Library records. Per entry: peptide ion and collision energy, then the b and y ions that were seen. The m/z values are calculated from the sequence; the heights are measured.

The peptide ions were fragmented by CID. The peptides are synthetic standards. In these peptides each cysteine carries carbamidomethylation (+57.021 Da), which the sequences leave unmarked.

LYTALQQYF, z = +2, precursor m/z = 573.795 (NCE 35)
166.086	9% (y1);
277.155	11% (b2);
329.150	27% (y2);
378.202	11% (b3);
449.239	9% (b4);
457.208	49% (y3);
562.324	100% (b5);
585.267	66% (y4);
690.382	49% (b6);
698.351	9% (y5);
769.388	11% (y6);
818.441	23% (b7);
870.436	6% (y7);
981.504	46% (b8);
1033.499	1% (y8)

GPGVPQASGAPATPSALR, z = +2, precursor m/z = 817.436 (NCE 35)
288.203	1% (y2);
311.171	3% (b4);
359.240	1% (y3);
408.224	1% (b5);
442.253	1% (y9^2);
446.272	1% (y4);
514.280	1% (y11^2);
536.283	1% (b6);
543.325	11% (y5);
549.799	1% (y12^2);
607.320	2% (b7);
613.828	1% (y13^2);
644.373	4% (y6);
662.354	100% (y14^2);
694.352	2% (b8);
711.889	2% (y15^2);
715.410	1% (y7);
740.399	1% (y16^2);
751.373	1% (b9);
788.926	1% (y17^2);
812.462	1% (y8);
822.410	4% (b10);
883.500	4% (y9);
919.463	1% (b11);
940.521	11% (y10);
990.500	1% (b12);
1027.553	14% (y11);
1091.548	4% (b13);
1098.590	12% (y12);
1188.601	1% (b14);
1226.649	1% (y13);
1275.633	1% (b15);
1323.702	36% (y14);
1346.670	1% (b16);
1422.770	1% (y15);
1459.754	1% (b17);
1479.791	1% (y16)

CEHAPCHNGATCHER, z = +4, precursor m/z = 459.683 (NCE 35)
175.119	4% (y1);
201.089	1% (y4^3);
214.073	1% (b3^2);
221.114	3% (y3^2);
249.592	2% (b4^2);
258.450	4% (y6^3);
277.457	1% (y7^3);
290.081	8% (b2);
298.111	1% (b7^3);
298.118	1% (b5^2);
301.129	6% (y4^2);
304.162	16% (y2);
336.125	2% (b8^3);
355.133	13% (b9^3);
361.158	27% (y9^3);
378.134	5% (b6^2);
378.812	7% (b10^3);
387.172	48% (y6^2);
415.682	54% (y7^2);
427.139	20% (b3);
441.220	93% (y3);
446.663	100% (b7^2);
446.852	100% (y11^3);
465.838	1% (b12^3);
470.531	31% (y12^3);
472.704	38% (y8^2);
498.177	13% (b4);
503.685	22% (b8^2);
511.524	13% (b13^3);
516.218	87% (y13^3);
532.195	11% (b9^2);
541.233	20% (y9^2);
554.538	11% (b14^3);
559.232	22% (y14^3);
567.714	15% (b10^2);
595.229	11% (b5);
601.251	12% (y4);
618.238	5% (b11^2);
669.775	12% (y11^2);
698.253	4% (b12^2);
702.299	7% (y5);
705.294	2% (y12^2);
755.260	7% (b6);
766.782	1% (b13^2);
773.336	3% (y6);
830.357	2% (y7);
831.304	3% (b14^2);
892.319	1% (b7);
944.400	2% (y8);
1081.459	1% (y9)

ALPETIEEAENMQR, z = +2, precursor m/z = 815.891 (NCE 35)
303.178	2% (y2);
411.224	1% (b4);
434.218	3% (y3);
439.195	1% (y7^2);
503.717	1% (y8^2);
512.271	1% (b5);
548.261	9% (y4);
610.782	1% (y10^2);
625.356	5% (b6);
675.304	1% (y11^2);
677.304	9% (y5);
723.830	100% (y12^2);
748.341	7% (y6);
754.398	4% (b7);
780.372	1% (y13^2);
877.383	8% (y7);
883.441	5% (b8);
954.478	5% (b9);
1006.426	14% (y8);
1083.520	6% (b10);
1119.510	3% (y9);
1197.563	4% (b11);
1220.558	3% (y10);
1328.604	4% (b12);
1349.600	1% (y11);
1446.653	2% (y12);
1456.662	4% (b13)

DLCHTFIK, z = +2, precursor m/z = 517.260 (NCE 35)
147.113	1% (y1);
229.118	5% (b2);
254.660	1% (y4^2);
260.197	5% (y2);
314.131	1% (b5^2);
323.190	2% (y5^2);
389.149	9% (b3);
407.265	4% (y3);
444.208	4% (b7^2);
459.747	25% (y7^2);
508.313	100% (y4);
526.208	2% (b4);
627.255	6% (b5);
645.372	6% (y5);
774.324	3% (b6);
805.403	5% (y6);
887.408	7% (b7);
918.487	1% (y7)

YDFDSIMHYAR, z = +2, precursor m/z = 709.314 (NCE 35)
246.156	4% (y2);
279.098	8% (b2);
339.163	2% (y5^2);
395.705	1% (y6^2);
409.219	22% (y3);
426.166	3% (b3);
439.221	10% (y7^2);
496.735	7% (y8^2);
505.208	1% (b8^2);
541.193	12% (b4);
546.278	49% (y4);
570.269	100% (y9^2);
622.258	1% (b10^2);
627.782	23% (y10^2);
628.225	23% (b5);
677.319	72% (y5);
741.309	5% (b6);
790.403	21% (y6);
872.349	6% (b7);
877.435	44% (y7);
992.462	21% (y8);
1009.408	14% (b8);
1139.530	11% (y9);
1172.472	7% (b9);
1243.509	8% (b10);
1254.557	2% (y10)

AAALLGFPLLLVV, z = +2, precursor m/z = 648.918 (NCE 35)
214.119	2% (b3);
217.155	15% (y2);
327.203	12% (b4);
330.239	5% (y3);
440.287	54% (b5);
443.323	12% (y4);
497.308	18% (b6);
556.407	12% (y5);
741.429	10% (b8);
800.528	15% (y7);
854.513	5% (b9);
857.549	52% (y8);
967.598	23% (b10);
970.634	12% (y9);
1080.682	100% (b11);
1083.718	6% (y10);
1179.750	5% (b12)

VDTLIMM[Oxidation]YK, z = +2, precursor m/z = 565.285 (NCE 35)
215.103	14% (b2);
310.176	10% (y2);
316.150	14% (b3);
351.172	1% (y5^2);
407.714	1% (y6^2);
429.234	21% (b4);
457.212	22% (y3);
458.238	17% (y7^2);
515.751	3% (y8^2);
542.318	48% (b5);
588.252	100% (y4);
673.359	12% (b6);
701.336	94% (y5);
814.420	21% (y6);
820.394	8% (b7);
915.468	46% (y7);
983.458	6% (b8);
1030.495	5% (y8)

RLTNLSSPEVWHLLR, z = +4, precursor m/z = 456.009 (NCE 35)
144.605	1% (y2^2);
175.119	3% (y1);
180.120	1% (y4^3);
186.124	1% (b3^2);
201.147	1% (y3^2);
242.147	1% (y5^3);
243.145	2% (b4^2);
270.192	3% (b2);
275.169	1% (y6^3);
288.203	1% (y2);
318.184	1% (y7^3);
362.716	2% (y5^2);
371.240	5% (b3);
379.545	24% (y9^3);
386.719	5% (b7^2);
401.287	3% (y3);
412.250	6% (y6^2);
435.246	4% (b8^2);
446.251	6% (y11^3);
474.249	1% (b12^3);
476.772	3% (y7^2);
484.265	1% (y12^3);
485.283	71% (b4);
499.767	1% (b9^2);
525.298	90% (y8^2);
538.346	3% (y4);
549.301	1% (b10^2);
549.639	1% (b14^3);
555.642	1% (y14^3);
568.814	100% (y9^2);
598.367	34% (b5);
612.330	94% (y10^2);
642.341	2% (b11^2);
668.872	5% (y11^2);
685.399	6% (b6);
724.425	1% (y5);
767.412	1% (b13^2);
772.431	5% (b7);
823.494	1% (y6);
952.536	1% (y7);
1049.589	1% (y8);
1136.621	1% (y9)

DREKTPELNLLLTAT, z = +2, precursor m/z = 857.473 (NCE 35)
428.712	1% (b7^2);
542.275	21% (b9^2);
598.817	30% (b10^2);
655.359	74% (b11^2);
711.901	93% (b12^2);
721.909	9% (y13^2);
745.445	33% (y7);
762.425	65% (b13^2);
799.959	94% (y14^2);
856.416	24% (b7);
858.529	8% (y8);
969.500	100% (b8);
987.572	3% (y9);
1083.543	70% (b9);
1084.625	97% (y10);
1185.672	18% (y11);
1196.627	79% (b10);
1309.711	87% (b11);
1313.767	6% (y12);
1422.795	40% (b12);
1442.810	4% (y13);
1523.843	2% (b13);
1594.880	1% (b14)

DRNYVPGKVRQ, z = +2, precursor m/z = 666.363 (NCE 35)
272.135	1% (b2);
294.185	1% (y5^2);
303.178	1% (y2);
342.711	1% (y6^2);
373.185	1% (b6^2);
386.178	1% (b3);
392.245	1% (y7^2);
401.696	1% (b7^2);
402.246	1% (y3);
465.743	1% (b8^2);
515.277	2% (b9^2);
530.341	1% (y4);
530.799	1% (y9^2);
549.242	1% (b4);
587.362	6% (y5);
608.849	100% (y10^2);
648.310	16% (b5);
684.415	12% (y6);
745.363	1% (b6);
783.484	3% (y7);
802.384	1% (b7);
930.479	2% (b8);
946.547	3% (y8);
1029.548	2% (b9);
1060.590	6% (y9);
1185.649	1% (b10)

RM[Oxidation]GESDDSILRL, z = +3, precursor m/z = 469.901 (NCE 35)
132.102	1% (y1);
181.086	1% (b3^2);
201.147	1% (y3^2);
245.608	2% (b4^2);
257.689	4% (y4^2);
288.203	11% (y2);
289.124	3% (b5^2);
301.205	5% (y5^2);
304.144	1% (b2);
346.637	6% (b6^2);
358.719	4% (y6^2);
361.165	1% (b3);
401.287	100% (y3);
404.151	20% (b7^2);
416.232	2% (y7^2);
447.667	27% (b8^2);
459.748	3% (y8^2);
490.208	14% (b4);
504.209	56% (b9^2);
514.371	15% (y4);
524.269	1% (y9^2);
552.780	1% (y10^2);
560.751	10% (b10^2);
577.240	2% (b5);
601.403	11% (y5);
626.298	1% (y11^2);
638.801	82% (b11^2);
692.267	5% (b6);
716.430	3% (y6);
807.294	4% (b7);
831.457	1% (y7);
894.326	4% (b8);
918.489	1% (y8);
1007.410	1% (b9)

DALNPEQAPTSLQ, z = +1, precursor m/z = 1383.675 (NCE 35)
414.198	1% (b4);
448.240	1% (y4);
511.251	1% (b5);
545.293	14% (y5);
616.330	17% (y6);
640.294	1% (b6);
744.389	7% (y7);
768.352	8% (b7);
839.389	100% (b8);
873.431	1% (y8);
936.442	3% (b9);
970.484	70% (y9);
1037.490	8% (b10);
1084.527	22% (y10);
1124.522	22% (b11);
1197.611	6% (y11);
1237.606	69% (b12);
1268.648	3% (y12)

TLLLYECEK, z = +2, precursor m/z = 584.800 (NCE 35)
215.139	18% (b2);
276.155	1% (y2);
283.118	7% (y4^2);
328.223	35% (b3);
364.650	2% (y5^2);
421.192	2% (y6^2);
436.186	4% (y3);
441.307	33% (b4);
477.734	11% (y7^2);
534.276	7% (y8^2);
565.229	14% (y4);
604.370	3% (b5);
728.292	100% (y5);
733.413	3% (b6);
841.376	24% (y6);
893.444	14% (b7);
954.460	21% (y7);
1022.486	6% (b8);
1067.544	1% (y8)